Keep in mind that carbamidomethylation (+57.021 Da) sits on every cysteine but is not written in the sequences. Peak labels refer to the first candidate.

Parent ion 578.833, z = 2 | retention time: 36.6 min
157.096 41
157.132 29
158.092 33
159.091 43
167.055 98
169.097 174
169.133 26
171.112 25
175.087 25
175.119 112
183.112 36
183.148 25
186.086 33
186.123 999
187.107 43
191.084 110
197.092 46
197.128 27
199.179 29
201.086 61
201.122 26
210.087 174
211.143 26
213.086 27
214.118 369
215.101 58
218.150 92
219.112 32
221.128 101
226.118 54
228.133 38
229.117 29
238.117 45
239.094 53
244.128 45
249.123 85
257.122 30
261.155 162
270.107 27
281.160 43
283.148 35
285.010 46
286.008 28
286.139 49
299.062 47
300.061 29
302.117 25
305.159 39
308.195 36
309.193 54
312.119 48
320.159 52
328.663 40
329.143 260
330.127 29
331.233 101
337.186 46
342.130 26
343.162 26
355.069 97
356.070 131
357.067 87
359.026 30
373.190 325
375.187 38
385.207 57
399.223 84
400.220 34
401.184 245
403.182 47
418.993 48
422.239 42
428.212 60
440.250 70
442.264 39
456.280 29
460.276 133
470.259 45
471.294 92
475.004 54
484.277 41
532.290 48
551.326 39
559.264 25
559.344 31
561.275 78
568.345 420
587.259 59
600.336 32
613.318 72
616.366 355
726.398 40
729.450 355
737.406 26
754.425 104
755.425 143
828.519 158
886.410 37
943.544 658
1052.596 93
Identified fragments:
y2 +AK 218.150
y3 +L 331.233
y4 +E 460.276
y5 +V 559.344
y6 +G 616.366
y7 +L 729.450
y8 +V 828.519
y9 +D 943.544
b2 +NV 214.118
b3 +D 329.143
b4 +V 428.212
y2-NH3 201.122
y4-H2O 442.264
b2-NH3 197.092
b3-NH3 312.119
a2 186.123
a4 400.220
int. GV 157.096
int. LG 171.112
int. VD-CO 187.107
int. VD 215.101
int. VE 229.117
int. GVE 286.139
int. DVLG 385.207
int. LGVE 399.223
Proposed sequence: NVDVLGVELAK 99%
Modified residues: none; Molecular formula: C51H89N13O17; Calculated mass: 1155.6499 Da; Observed mass: 1155.651 Da; Residues the ladder does not order: N1-V2, A10-K11

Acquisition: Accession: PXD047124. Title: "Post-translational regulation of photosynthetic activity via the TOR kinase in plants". The sample under study is from Nicotiana benthamiana. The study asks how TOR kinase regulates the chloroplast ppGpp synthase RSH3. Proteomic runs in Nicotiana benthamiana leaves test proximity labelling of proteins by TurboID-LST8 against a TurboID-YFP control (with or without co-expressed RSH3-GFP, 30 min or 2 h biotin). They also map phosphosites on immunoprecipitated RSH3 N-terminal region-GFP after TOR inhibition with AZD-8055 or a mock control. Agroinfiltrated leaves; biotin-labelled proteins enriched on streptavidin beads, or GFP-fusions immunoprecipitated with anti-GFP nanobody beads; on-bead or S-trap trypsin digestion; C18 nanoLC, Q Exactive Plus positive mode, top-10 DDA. Experimental condition: material: leaf; treatment: biotin labelling; time: 30 min; extract: streptavidin enrichment of biotinylated proteins. Protein digestion was performed with trypsin. Fragmentation: HCD.